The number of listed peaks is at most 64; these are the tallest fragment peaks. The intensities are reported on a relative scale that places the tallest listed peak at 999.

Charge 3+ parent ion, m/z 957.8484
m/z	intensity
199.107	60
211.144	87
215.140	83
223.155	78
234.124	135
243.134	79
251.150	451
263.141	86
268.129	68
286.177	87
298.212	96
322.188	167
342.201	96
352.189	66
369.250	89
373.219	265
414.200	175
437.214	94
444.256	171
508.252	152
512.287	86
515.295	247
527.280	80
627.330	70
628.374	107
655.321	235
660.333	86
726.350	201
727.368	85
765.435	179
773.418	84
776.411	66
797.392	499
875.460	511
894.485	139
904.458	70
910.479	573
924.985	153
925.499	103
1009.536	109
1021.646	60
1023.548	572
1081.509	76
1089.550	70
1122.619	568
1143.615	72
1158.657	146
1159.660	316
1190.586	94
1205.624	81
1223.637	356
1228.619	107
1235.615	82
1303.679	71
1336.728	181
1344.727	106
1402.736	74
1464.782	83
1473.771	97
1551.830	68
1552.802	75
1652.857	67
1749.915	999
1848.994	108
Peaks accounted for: y3 +PTR 373.219, y4 +A 444.256, y5 +A 515.295, y6 +L 628.374, y7 +H 765.435, y8 +E 894.485, y11 +TVE 1223.637, y12 +L 1336.728, y13 +Q 1464.782, y14 +S 1551.830, y14²⁺ 776.411, y15 +T 1652.857, y16 +P 1749.915, y16²⁺ 875.460, y17²⁺ +V 924.985, b2 +IH 251.150, b3 +A 322.188, b4 +D 437.214, b5 +A 508.252, b6 +F 655.321, b7 +A 726.350, b8 +A 797.392, b9 +L 910.479, b10 +L 1023.548, b10²⁺ 512.287, b11 +V 1122.619, y11-H2O 1205.624, a2 223.155, int(PT) 199.107, int(LT) 215.140, int(ALL) 298.212, int(AALL) 369.250, int(PTSQ) 414.200, int(PTSQL) 527.280
Assignment: IHADAFAALLVPTSQLTVEEHLAAPTR, 99%
Molecular formula: C129H207N35O39
Precursor mass error: -2.0 ppm
Backbone bonds with an ion: 21 of 26
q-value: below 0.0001
Measured neutral mass: 2870.523 Da
Residues the ladder does not order: I1-H2, T17-E19, P25-R27

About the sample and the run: Source organism: Myxococcus xanthus DK 1622. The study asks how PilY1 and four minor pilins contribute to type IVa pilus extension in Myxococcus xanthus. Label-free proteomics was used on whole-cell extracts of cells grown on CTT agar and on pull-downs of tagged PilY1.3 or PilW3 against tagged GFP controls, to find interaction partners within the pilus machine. Conditions of this sample: strain: DK1622 derivative. Digestion: trypsin. The data come from Q Exactive.